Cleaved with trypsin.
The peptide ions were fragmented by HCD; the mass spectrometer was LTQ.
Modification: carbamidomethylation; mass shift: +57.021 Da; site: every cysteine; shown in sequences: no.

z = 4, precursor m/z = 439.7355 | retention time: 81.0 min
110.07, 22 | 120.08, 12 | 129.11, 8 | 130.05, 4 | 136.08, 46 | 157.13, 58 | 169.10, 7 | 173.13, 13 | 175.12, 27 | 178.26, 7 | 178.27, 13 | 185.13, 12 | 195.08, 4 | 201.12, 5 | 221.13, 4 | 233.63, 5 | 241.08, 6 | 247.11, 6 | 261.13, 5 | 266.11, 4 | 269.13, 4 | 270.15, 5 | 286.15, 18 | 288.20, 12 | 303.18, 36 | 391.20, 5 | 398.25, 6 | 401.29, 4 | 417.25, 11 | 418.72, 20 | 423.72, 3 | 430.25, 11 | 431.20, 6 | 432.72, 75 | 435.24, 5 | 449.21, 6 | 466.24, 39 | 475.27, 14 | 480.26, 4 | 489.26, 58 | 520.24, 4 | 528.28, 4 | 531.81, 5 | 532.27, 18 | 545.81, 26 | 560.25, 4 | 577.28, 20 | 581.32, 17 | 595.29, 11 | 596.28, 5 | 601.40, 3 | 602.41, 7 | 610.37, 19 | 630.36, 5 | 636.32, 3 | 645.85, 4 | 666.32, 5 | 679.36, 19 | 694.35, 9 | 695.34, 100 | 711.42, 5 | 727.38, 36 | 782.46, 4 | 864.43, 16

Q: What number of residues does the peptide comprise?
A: 14 residues.

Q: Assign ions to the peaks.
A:
mz,ion
110.07,imm(H)
136.08,imm(Y)
157.13,internal LA-CO
175.12,y1
185.13,internal LA
233.63,y3++
286.15,y2-NH3
303.18,y2
423.72,b7-H2O++
432.72,b7++
435.24,prec-H2O++++
466.24,y3
480.26,b8-H2O++
489.26,b8++
528.28,b4
545.81,b9++
577.28,y4-H2O
581.32,b10++
595.29,y4
645.85,b11++
666.32,y5
727.38,b6
864.43,b7

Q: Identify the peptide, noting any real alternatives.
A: LREEAQHLLAEYQR
Confidence: 99%